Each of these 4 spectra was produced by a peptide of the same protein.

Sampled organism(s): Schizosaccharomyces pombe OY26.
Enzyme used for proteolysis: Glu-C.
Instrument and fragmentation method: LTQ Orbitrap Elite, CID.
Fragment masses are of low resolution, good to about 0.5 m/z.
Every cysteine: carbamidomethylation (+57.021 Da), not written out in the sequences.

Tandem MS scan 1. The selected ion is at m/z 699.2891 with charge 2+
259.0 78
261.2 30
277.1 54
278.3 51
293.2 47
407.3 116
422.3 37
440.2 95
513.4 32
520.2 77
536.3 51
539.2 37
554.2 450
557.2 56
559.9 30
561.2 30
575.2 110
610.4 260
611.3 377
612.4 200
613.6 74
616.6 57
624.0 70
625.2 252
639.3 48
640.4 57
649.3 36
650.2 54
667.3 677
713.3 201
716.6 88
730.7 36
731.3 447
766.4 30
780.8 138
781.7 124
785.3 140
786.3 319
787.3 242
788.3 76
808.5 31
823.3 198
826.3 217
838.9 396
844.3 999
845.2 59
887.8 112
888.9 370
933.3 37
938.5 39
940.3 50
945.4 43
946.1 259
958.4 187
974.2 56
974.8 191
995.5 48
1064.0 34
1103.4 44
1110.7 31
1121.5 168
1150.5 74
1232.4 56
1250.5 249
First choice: ADTDGDGVINYEE, 0.99
Fragment annotation: 844.3: b9, 667.3: y5, 554.2: y4, 731.3: b8, 1250.5: b12, 826.3: b9-H2O, 713.3: b8-H2O, 823.3: y7, 958.4: b10, 1121.5: b11, 575.2: b6, 440.2: y3, 259.0: y2-H2O, 845.2: b9 isotope, 557.2: b6-H2O, 650.2: y5-NH3, 277.1: y2, 536.3: y4-H2O, 940.3: b10-H2O, 995.5: y9, 1103.4: b11-H2O, 938.5: y8, 649.3: y5-H2O, 766.4: y6

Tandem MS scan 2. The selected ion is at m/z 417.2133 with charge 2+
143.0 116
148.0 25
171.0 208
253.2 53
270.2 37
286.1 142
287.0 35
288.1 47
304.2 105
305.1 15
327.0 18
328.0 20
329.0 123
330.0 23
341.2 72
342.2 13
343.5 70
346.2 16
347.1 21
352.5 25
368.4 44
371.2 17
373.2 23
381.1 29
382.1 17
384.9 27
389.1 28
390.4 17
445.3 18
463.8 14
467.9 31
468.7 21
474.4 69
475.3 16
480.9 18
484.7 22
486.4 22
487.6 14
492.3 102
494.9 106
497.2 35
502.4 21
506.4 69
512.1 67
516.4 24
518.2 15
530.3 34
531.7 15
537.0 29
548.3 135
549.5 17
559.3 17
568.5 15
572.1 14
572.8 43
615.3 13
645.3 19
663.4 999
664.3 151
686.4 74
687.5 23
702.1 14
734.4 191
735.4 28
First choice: VADMIRE, 0.99
Fragment annotation: 663.4: y5, 171.0: b2, 734.4: y6, 664.3: y5 isotope, 286.1: b3, 548.3: y4, 143.0: a2, 304.2: y2, 686.4: b6, 735.4: y6 isotope, 148.0: y1, 687.5: b6 isotope, 549.5: y4 isotope

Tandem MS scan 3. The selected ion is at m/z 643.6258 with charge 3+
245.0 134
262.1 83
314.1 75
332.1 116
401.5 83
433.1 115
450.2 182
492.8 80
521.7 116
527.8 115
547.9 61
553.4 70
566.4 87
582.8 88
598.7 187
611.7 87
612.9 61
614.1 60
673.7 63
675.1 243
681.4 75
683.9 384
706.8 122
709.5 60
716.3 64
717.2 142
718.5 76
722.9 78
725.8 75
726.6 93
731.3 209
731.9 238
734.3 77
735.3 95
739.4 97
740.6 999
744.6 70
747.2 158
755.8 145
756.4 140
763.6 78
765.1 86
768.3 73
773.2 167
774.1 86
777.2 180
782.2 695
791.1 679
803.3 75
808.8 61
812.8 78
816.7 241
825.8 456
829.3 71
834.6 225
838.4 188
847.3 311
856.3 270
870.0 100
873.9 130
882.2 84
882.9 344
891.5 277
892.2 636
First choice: AFSLFDRDQDGNITSNE, 0.99
Fragment annotation: 740.6: b13++, 791.1: b14++, 683.9: b12++, 891.5: b16++, 856.3: y15++, 834.6: b15++, 598.7: b10++, 450.2: y4, 755.8: y13++, 332.1: y3-NH3, 566.4: b5, 262.1: y2, 734.3: y7, 681.4: b6, 716.3: y7-H2O

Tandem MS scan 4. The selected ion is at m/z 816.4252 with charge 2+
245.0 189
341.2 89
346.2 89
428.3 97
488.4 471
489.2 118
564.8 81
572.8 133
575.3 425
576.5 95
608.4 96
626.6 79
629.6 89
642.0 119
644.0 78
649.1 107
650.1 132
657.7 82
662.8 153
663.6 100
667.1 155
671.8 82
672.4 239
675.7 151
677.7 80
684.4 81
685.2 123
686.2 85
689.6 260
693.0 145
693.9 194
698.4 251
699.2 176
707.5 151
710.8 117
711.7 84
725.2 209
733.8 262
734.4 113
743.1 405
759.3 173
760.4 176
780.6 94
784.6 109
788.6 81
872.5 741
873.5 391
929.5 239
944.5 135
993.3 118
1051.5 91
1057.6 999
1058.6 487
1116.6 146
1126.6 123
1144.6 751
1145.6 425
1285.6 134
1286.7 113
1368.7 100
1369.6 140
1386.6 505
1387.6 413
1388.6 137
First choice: LGVVM(ox)RSLGQSPTAAE, 0.99
Fragment annotation: 1057.6: b10, 1144.6: b11, 872.5: b8, 1058.6: b10 isotope, 488.4: y5, 575.3: y6, 1145.6: b11 isotope, 743.1: b15++, 672.4: b6, 929.5: b9, 760.4: y8, 759.3: b7, 707.5: b14++, 1116.6: y11, 572.8: b11++, 1126.6: b11-H2O, 489.2: y5 isotope, 341.2: a4

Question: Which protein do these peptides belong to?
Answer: Calmodulin (cam1, P05933).

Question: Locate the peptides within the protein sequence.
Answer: AFSLFDRDQDGNITSNE (17-33), LGVVMRSLGQSPTAAE (34-49), VADMIRE (123-129), ADTDGDGVINYEE (130-142).

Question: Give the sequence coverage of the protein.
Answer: Coverage: 53 of 150 residues, 35%.